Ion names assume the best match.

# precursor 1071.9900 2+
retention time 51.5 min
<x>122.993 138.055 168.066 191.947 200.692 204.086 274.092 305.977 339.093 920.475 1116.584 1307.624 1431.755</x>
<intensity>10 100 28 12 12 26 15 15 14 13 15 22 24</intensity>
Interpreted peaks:
920.475 → y8
1116.584 → y10
1431.755 → y13
Peptide candidates:
- ESM(ox)C(cam)STPAFPVSPETPYVK [possible, 60%]

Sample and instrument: Material from Homo sapiens was analysed. Sample details: run type: fraction series; material: kidney cortex biopsy, pooled; fraction: gel slice 06. Protease: trypsin. MS instrument: Q Exactive HF.